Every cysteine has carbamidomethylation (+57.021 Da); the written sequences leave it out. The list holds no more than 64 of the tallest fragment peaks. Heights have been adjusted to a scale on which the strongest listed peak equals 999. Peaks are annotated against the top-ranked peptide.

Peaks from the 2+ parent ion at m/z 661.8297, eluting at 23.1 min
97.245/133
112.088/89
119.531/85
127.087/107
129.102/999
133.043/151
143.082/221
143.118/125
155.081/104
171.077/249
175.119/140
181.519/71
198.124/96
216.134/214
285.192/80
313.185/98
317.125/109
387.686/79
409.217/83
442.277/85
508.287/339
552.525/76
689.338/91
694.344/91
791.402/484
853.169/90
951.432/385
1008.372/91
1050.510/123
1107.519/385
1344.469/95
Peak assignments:
ion	m/z
y1	175.12
y3	409.22
y4	508.29
y6	694.34
y7	791.40
y8	951.43
y9	1050.51
y10	1107.52
b2	216.13
y7-NH3^2+	387.69
b2-H2O	198.12
internal KGV	285.19
internal GVC	317.13
immonium R-NH3	112.09
immonium C(cam)	133.04
Ranking:
  SKGVCPADVAYR - firm, 99%
Monoisotopic mass: 1321.6449 Da | Error: -0.0 ppm | Intensity explained: 51% | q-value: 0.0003 | Protein: Collagen type XI alpha 2 chain (Col11a2, A0ABK0M6S3) | Residues: 187-198 | Residues whose order the peaks leave open: S1-K2, A7-D8, A10-Y11

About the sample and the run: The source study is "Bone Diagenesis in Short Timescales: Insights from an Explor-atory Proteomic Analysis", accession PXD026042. Sample species: Rattus rattus. Conditions of this sample: material: limb bone; extract: acid-insoluble guanidine hydrochloride extract. For digestion, trypsin was used. Instrument for these spectra: Q Exactive HF.